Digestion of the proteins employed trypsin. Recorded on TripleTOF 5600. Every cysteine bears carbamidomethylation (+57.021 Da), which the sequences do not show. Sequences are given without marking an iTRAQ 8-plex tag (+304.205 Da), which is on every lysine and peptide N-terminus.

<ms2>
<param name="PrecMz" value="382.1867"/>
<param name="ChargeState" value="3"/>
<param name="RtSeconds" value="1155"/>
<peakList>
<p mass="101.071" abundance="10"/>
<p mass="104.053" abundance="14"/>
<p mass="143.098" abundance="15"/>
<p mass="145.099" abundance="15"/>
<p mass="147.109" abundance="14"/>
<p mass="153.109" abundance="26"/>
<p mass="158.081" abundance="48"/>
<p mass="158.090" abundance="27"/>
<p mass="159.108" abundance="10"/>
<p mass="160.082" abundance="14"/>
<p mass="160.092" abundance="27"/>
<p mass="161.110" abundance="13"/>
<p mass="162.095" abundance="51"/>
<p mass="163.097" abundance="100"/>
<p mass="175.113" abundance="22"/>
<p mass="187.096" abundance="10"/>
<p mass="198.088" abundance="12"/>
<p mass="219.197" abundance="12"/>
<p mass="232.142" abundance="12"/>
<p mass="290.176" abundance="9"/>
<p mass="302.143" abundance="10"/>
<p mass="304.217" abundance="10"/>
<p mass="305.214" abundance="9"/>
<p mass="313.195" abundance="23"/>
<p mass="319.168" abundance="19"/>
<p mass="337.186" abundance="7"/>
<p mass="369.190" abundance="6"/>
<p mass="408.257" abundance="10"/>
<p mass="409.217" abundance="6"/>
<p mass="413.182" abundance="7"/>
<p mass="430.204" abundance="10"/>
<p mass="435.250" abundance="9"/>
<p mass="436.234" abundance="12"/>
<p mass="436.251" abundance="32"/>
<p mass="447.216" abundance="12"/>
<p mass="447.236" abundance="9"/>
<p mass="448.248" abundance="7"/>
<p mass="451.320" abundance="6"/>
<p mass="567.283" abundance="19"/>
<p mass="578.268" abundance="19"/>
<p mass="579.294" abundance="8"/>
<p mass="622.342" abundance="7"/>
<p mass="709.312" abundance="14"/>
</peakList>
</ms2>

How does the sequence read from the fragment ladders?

In neutral form, the 3+ precursor at m/z 382.1867 has a mass of 1143.538 Da.

y fragments, read from the C-terminus, starting with one water and one proton (19.018):
y2 232.142: +213.124 = a gap (could be G + R, or N + V, in either order)
y3 319.168: +87.026 = S
y4 447.236: +128.068 = Q
y5 578.268: +131.032 = M
y6 709.312: +131.044 = M
Difference between MH+ and the last y ion: 435.23 = M with the terminal +304.21

The b-ion series, read from the N-terminus, with a start of 1.007 (one proton):
b1 436.251: +435.244 = M with the terminal +304.21
b2 567.283: +131.032 = M

That gives MMMQS[gap 213.124]; these steps do not settle the rest.

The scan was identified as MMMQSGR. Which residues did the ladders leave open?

213.124: GR, 213.123 by calculation
Peptide mass: 1143.551 Da (calculated).

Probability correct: 99%
Fragment annotation:
y2 +GR 232.142
y3 +S 319.168
y3++ 160.092
y4 +Q 447.236
y5 +M 578.268
y6 +M 709.312
b1 +M 436.251
b2 +M 567.283
y1-NH3 158.090
y3-NH3 302.143
y4-NH3 430.204
a1 408.257
imm. Q 101.071
imm. M 104.053
cleaved tag 305.214